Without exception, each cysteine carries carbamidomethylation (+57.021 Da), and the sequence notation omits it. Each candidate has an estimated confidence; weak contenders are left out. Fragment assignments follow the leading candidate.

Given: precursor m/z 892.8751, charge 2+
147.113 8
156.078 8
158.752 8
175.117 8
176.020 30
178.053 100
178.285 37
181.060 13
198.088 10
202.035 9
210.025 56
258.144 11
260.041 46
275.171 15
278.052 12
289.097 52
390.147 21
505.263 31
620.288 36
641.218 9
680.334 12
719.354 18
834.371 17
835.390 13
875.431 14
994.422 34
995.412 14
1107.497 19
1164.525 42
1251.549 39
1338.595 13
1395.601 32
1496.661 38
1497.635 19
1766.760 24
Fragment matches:
| m/z | ion |
|---|---|
| 147.113 | y1 |
| 275.171 | y2 |
| 505.263 | y4 |
| 620.288 | y5 |
| 719.354 | y6 |
| 834.371 | y7 |
| 994.422 | y8 |
| 1107.497 | y9 |
| 1164.525 | y10 |
| 1251.549 | y11 |
| 1338.595 | y12 |
| 1395.601 | y13 |
| 1496.661 | y14 |
| 289.097 | b2 |
| 390.147 | b3 |
| 258.144 | y2-17 |
Interpretation: CQTGSSGLCDVDTEQK
How sure: 0.99
Molecular formula: C68H113N21O31S2 | Monoisotopic mass: 1783.7353 Da | Matched intensity: 49% | Protein's organism: Mus musculus | Measured neutral mass: 1783.736 Da

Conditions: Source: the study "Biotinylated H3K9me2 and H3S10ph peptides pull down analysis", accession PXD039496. The sample was sourced from Mus musculus. Experimental condition: strain: EGFP-SSC cell line; material: spermatogonial stem cell lysate; treatment: H3S10ph peptide bait; time: 48 h differentiation co-culture; extract: biotin-streptavidin peptide pull-down, on-bead digest. Digestion was done with trypsin. The peptides were measured on Orbitrap Fusion Lumos. Processing: isotope clusters collapsed and converted to charge 1; other peaks left as measured.